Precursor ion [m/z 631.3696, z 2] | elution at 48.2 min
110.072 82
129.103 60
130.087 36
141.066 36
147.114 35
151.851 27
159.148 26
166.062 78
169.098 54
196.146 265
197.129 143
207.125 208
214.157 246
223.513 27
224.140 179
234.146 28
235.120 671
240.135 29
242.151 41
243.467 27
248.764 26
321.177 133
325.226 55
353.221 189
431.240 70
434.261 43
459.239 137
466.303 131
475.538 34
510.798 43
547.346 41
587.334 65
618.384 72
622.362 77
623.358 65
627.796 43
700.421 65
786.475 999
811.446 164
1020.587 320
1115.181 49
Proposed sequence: QLPHPAALISSK - 99%
PTMs: none; Elemental formula: C57H96N16O16; From protein: TBC1 domain family member 25 (TBC1D25, Q3MII6); Location: 526-537; Residues whose order the peaks leave open: Q1-L2, P3-H4, P5-A6
What each peak is:
147.114	y1
234.146	y2
321.177	y3
434.261	y4
547.346	y5
618.384	y6
786.475	y8
1020.587	y10
510.798	y10++
242.151	b2
129.103	y1-H2O
130.087	y1-NH3
224.140	b2-H2O
459.239	b4-NH3
811.446	b8-NH3
214.157	a2
622.362	precursor-H2O++
169.098	internal-PA
207.125	internal-PH-CO
235.120	internal-PH
240.135	internal-PAA
353.221	internal-PAAL
466.303	internal-PAALI
587.334	internal-PHPAAL
110.072	imm(H)

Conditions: Sample origin: Homo sapiens. Peptide fragmentation: HCD.